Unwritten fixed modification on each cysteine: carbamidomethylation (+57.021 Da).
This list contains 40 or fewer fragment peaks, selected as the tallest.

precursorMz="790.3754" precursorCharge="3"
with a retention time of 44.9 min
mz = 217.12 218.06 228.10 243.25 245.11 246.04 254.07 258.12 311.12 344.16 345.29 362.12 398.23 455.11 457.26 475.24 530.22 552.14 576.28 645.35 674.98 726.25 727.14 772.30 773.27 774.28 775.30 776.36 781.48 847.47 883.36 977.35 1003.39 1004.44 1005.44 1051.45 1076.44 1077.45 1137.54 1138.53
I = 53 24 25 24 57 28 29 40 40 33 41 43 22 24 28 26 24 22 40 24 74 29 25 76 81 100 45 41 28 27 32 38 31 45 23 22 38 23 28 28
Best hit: NSGGHVFDYVLEDCTVTISQK - strong
Modifications: only the fixed ones; Molecular formula: C102H157N27O36S; Calculated monoisotopic mass: 2368.1005 Da; Explained intensity: 31%; Bonds covered: 8 of 20; Protein: Alpha-acetolactate decarboxylase (alsD, Q04777); Species: Bacillus subtilis; Order not shown by the fragments: N1-V6, F7-Y9, L11-E12, D13-C14, T15-V16, S19-K21
Labelled peaks: 258.12 y2-NH3, 344.16 y3-H2O, 362.12 y3, 457.26 y4-H2O, 475.24 y4, 530.22 b10-NH3^2 or b10-H2O^2, 552.14 b6, 576.28 y5, 776.36 y7, 977.35 b9, 1004.44 b18^2, 1051.45 y9, 1076.44 b10, 1077.45 b10+i

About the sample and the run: The sample was sourced from Bacillus subtilis subsp. subtilis NCIB 3610 = ATCC 6051 = DSM 10. Recorded for this sample: strain: NCIB 3610; material: pellicle biofilm cells; time: 32 h. Peptides were produced with trypsin as the protease. Spectra were acquired by HCD fragmentation. Fragment m/z values are accurate only to about 0.5.